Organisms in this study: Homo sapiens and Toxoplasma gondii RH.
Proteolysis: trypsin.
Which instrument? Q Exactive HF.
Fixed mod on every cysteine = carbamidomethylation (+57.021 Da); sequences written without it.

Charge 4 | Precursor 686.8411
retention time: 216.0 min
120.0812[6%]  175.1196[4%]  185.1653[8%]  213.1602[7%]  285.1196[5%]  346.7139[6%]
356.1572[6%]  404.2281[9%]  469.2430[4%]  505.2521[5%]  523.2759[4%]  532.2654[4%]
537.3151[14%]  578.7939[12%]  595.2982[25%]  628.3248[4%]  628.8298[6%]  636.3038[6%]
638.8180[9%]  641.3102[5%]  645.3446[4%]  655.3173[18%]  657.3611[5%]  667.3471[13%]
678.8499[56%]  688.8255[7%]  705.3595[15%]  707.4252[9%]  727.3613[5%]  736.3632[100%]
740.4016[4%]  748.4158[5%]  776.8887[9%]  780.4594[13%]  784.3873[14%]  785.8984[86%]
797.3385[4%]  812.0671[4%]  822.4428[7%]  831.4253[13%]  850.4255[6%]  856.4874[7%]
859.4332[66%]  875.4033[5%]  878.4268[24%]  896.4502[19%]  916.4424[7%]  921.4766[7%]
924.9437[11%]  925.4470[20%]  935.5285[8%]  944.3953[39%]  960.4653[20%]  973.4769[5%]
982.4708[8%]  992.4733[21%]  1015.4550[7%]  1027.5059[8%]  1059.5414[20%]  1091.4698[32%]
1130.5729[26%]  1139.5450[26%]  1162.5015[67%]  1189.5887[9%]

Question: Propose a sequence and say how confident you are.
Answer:
#1 EALKNEPNMFVDTVFSDDRYVVR (99%)

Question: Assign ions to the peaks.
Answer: 120.0812 (immonium F), 175.1196 (y1), 346.7139 (y5^2), 404.2281 (y6^2), 505.2521 (y8^2), 578.7939 (y9^2), 628.3248 (y10^2), 628.8298 (y10^2 isotope), 667.3471 (b6-H2O), 678.8499 (y11^2), 727.3613 (y12-H2O^2), 736.3632 (y12^2), 776.8887 (y13-H2O^2), 785.8984 (y13^2), 850.4255 (y14-H2O^2), 859.4332 (y14^2), 896.4502 (b8), 916.4424 (y15-NH3^2), 924.9437 (y15^2), 925.4470 (y15^2 isotope), 992.4733 (y8-NH3), 1139.5450 (y9-NH3)
Apparently also in the isolation window: LVAFCEWLAHE (2+, m/z 687.83): 213.1602 (b2), 285.1196 (y2), 356.1572 (y3), 469.2430 (y4), 655.3173 (y5), 944.3953 (y7), 1091.4698 (y8), 1162.5015 (y9)